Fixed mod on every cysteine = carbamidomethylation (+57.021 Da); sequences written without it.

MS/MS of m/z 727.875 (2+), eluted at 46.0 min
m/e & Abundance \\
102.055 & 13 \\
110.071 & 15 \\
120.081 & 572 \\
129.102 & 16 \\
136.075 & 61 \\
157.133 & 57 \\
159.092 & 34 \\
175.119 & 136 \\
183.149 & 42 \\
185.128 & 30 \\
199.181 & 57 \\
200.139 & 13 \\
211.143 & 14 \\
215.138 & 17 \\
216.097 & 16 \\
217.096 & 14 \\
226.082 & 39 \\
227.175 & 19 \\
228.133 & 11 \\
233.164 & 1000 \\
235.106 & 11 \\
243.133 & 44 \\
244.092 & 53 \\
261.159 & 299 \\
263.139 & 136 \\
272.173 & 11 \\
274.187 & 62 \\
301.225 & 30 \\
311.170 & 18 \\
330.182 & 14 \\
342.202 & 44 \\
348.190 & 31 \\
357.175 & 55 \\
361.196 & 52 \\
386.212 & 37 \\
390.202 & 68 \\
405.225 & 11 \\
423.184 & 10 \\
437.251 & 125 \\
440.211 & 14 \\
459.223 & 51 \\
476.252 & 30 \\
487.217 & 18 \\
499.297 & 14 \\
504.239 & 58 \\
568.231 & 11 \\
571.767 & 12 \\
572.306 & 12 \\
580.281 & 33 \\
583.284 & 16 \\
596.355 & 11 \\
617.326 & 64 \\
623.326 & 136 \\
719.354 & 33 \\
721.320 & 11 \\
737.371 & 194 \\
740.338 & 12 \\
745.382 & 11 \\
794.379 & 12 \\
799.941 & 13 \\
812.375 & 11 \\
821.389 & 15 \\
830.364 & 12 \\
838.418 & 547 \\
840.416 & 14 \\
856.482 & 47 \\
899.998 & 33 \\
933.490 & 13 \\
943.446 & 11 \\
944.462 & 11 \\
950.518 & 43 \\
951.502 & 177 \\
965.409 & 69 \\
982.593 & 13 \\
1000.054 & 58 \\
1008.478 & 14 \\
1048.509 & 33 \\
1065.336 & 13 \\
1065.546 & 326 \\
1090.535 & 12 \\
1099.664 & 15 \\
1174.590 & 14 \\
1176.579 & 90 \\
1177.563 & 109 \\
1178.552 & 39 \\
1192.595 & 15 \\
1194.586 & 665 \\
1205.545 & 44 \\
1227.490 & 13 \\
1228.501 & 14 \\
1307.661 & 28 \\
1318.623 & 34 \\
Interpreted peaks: 175.119 [y1+ +R] | 274.187 [y2+ +V] | 437.251 [y3+ +Y] | 623.326 [y4+ +W] | 737.371 [y5+ +N] | 838.418 [y6+ +T] | 951.502 [y7+ +L] | 476.252 [y7++] | 1065.546 [y8+ +N] | 1194.586 [y9+ +E] | 1307.661 [y10+ +I] | 261.159 [b2+ +FI] | 390.202 [b3+ +E] | 504.239 [b4+ +N] | 617.326 [b5+ +L] | 821.389 [y6-NH3+] | 933.490 [y7-H2O+] | 1048.509 [y8-NH3+] | 1176.579 [y9-H2O+] | 1177.563 [y9-NH3+] | 487.217 [b4-NH3+] | 233.164 [a2+] | 719.354 [precursor-NH3++] | 200.139 [NL-CO internal] | 215.138 [LT internal] | 216.097 [TN internal] | 226.082 [EN-H2O internal] | 228.133 [NL internal] | 243.133 [IE internal] | 244.092 [EN internal] | 263.139 [YV internal] | 357.175 [IEN internal] | 102.055 [imm. E] | 120.081 [imm. F] | 136.075 [imm. Y] | 159.092 [imm. W]
ID: FIENLTNWYVR
Estimated probability: 99%
Mods: none | Chemical formula: C69H99N17O18 | Calculated monoisotopic mass: 1453.7354 Da | Matched intensity: 80% | Protein match: Isoleucine--tRNA ligase, cytoplasmic (NEZAVI_LOCUS10695, A0A9P0HGT8) | Residues: 734-744 | Taxon: Nezara viridula

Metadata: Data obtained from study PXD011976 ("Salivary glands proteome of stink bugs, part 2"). Taxon: Nezara viridula. Sample conditions: material: salivary glands; sex and stage: mature female; extract: soluble protein extract, trypsin digest. Protein cleavage by trypsin. Acquisition instrument: Q Exactive Plus.